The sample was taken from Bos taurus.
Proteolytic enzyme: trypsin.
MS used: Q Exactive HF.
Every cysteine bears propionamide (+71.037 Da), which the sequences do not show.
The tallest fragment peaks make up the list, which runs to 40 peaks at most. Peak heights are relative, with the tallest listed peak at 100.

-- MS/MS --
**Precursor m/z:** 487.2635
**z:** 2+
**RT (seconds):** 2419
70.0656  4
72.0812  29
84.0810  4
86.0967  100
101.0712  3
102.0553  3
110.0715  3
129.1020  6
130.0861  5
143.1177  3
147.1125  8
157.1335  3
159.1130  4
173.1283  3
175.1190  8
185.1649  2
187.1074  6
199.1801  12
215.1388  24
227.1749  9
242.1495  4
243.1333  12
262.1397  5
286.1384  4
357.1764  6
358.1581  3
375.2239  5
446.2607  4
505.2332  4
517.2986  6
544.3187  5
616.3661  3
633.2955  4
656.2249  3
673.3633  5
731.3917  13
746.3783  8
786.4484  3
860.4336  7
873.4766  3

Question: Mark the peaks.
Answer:
* 147.11 = y1
* 262.14 = y2
* 375.22 = y3
* 446.26 = y4
* 517.30 = y5
* 616.37 = y6
* 731.39 = y7
* 860.43 = y8
* 243.13 = b2
* 358.16 = b3
* 129.10 = y1-18
* 130.09 = y1-17
* 215.14 = a2
* 242.15 = internal-VAA
* 286.14 = internal-DVA
* 357.18 = internal-DVAA
* 72.08 = Imm-V
* 84.08 = Imm-K-17
* 86.10 = Imm-L/I
* 102.06 = Imm-E

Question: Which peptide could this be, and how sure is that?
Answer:
- IEDVAALDK [99%]
Further peaks fit a co-eluting peptide: VSLEQQLR (2+, m/z 486.78): y1 175.12, b2 187.11, y4 544.32, y5 673.36, y6 786.45, y7 873.48